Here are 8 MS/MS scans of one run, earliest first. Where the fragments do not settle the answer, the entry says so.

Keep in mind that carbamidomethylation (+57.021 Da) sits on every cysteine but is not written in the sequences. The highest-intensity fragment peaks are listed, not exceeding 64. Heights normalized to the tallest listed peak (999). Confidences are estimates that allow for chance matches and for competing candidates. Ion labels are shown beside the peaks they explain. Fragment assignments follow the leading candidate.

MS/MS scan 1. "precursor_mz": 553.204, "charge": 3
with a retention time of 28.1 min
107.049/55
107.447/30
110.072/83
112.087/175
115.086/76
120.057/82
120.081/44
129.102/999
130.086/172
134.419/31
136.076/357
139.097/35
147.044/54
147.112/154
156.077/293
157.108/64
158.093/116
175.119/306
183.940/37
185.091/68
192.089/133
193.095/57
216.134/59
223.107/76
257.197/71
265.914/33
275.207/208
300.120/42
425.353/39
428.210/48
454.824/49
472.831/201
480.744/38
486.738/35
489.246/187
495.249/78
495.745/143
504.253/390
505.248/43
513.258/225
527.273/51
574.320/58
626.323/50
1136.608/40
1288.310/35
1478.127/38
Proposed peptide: not identified

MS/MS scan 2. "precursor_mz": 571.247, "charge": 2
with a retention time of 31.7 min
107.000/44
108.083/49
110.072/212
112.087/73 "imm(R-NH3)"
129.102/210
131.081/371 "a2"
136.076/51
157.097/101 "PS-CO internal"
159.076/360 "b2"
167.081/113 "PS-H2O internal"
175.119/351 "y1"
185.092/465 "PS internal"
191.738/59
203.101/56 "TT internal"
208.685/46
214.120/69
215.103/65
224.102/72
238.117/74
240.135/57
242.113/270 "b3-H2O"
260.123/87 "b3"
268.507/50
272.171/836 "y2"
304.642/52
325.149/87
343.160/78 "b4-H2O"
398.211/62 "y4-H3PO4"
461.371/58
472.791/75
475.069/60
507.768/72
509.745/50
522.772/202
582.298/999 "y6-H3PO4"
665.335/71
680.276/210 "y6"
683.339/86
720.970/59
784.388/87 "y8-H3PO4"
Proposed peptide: SATTTPSGS[Phospho]PR
Conf.: 85%
Calculated monoisotopic mass: 1140.4812 Da
Bonds covered: 5 of 10

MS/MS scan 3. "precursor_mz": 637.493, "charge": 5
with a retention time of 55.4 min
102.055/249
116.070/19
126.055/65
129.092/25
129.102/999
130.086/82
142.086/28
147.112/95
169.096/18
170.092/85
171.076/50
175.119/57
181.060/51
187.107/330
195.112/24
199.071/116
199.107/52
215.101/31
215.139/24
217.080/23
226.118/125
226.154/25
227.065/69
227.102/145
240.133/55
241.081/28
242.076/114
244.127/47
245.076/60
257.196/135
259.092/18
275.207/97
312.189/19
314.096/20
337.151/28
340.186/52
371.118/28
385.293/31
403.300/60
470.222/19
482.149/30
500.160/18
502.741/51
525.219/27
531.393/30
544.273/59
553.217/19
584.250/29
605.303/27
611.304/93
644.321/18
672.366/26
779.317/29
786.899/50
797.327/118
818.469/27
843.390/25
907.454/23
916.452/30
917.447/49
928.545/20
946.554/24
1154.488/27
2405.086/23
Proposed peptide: unidentified

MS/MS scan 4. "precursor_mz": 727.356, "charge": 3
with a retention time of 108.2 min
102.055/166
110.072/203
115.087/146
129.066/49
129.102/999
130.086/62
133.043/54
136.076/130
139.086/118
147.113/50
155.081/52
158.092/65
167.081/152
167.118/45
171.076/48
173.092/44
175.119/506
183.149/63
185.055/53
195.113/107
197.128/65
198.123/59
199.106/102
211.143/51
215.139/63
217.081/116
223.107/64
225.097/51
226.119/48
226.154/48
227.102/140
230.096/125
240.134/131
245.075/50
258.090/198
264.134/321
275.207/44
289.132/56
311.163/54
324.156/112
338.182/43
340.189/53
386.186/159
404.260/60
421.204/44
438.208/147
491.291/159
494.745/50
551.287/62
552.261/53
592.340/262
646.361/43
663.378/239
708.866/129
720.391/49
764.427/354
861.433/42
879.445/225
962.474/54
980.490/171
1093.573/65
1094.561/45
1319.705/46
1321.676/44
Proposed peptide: no confident match

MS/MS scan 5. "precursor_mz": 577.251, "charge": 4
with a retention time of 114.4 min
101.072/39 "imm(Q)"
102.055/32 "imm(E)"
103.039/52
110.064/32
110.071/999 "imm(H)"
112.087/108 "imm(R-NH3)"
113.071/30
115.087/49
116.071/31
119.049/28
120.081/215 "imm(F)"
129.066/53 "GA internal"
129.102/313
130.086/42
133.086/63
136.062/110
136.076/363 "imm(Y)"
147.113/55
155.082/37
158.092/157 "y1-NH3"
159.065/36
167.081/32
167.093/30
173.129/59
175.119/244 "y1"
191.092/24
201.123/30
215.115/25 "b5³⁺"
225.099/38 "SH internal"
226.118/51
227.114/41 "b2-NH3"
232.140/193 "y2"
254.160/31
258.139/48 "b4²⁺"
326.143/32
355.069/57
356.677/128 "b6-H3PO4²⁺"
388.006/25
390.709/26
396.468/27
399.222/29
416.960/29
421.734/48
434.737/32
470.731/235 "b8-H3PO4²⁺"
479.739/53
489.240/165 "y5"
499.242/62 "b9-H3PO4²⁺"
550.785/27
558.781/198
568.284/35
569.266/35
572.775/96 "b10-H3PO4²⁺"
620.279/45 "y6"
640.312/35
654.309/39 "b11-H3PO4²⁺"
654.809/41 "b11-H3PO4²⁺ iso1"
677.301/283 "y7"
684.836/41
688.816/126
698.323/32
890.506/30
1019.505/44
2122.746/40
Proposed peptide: SRDRQS[Phospho]LDGFYSHGMGAEGR
Conf.: 90%
Competing matches: S[Phospho]RDRQSLDGFYSHGMGAEGR, probability 5%
Too few site-determining ions to place the modification firmly.
Calculated monoisotopic mass: 2304.9695 Da
Bonds covered: 7 of 19

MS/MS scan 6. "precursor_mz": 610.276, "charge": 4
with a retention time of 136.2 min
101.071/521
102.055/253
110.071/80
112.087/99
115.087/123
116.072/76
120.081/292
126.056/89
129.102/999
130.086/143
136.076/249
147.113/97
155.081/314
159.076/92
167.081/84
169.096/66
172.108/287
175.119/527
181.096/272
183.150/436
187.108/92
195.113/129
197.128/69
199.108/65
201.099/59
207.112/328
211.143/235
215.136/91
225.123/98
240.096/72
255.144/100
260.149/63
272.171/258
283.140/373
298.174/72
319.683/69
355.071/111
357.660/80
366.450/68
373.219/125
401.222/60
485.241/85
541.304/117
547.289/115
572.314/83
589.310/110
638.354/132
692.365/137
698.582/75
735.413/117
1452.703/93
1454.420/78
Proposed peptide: no peptide assigned

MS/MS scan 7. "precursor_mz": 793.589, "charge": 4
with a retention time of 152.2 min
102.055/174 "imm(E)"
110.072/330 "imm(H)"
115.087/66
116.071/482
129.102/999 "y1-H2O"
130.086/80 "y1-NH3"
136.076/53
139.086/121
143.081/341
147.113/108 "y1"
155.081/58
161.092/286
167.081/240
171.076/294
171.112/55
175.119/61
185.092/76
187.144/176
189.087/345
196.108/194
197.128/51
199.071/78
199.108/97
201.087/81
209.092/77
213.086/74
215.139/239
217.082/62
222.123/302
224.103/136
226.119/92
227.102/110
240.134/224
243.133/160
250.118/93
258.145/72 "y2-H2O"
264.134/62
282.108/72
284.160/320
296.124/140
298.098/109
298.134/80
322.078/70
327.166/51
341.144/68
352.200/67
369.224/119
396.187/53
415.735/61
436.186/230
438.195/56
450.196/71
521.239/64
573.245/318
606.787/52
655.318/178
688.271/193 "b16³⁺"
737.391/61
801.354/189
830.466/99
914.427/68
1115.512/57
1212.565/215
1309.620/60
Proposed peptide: CS[Phospho]ECAKCFCNSSHLIQHLRMHTGEK with an M+1 precursor
Conf.: 30%

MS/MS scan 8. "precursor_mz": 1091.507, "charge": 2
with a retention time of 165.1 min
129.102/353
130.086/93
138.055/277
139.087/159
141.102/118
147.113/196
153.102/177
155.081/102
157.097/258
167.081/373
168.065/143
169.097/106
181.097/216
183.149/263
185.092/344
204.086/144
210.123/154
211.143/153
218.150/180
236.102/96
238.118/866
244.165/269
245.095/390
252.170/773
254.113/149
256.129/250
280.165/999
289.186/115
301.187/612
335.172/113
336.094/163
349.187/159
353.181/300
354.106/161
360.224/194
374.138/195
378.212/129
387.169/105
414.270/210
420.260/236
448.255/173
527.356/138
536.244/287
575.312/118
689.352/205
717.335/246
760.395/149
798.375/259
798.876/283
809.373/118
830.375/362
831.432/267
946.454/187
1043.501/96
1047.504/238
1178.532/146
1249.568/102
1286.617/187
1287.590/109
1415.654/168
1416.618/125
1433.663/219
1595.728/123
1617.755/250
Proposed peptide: unidentified

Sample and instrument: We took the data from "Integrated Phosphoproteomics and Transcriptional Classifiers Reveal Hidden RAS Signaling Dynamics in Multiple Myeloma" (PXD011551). Material from Homo sapiens was analysed. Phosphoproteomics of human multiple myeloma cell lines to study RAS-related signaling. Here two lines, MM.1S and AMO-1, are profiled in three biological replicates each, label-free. Conditions of this sample: health: multiple myeloma; strain: MM.1S; extract: phosphopeptide enrichment (Fe3+-IMAC). The digest was prepared with trypsin. Instrument: Q Exactive Plus; fragmentation: HCD.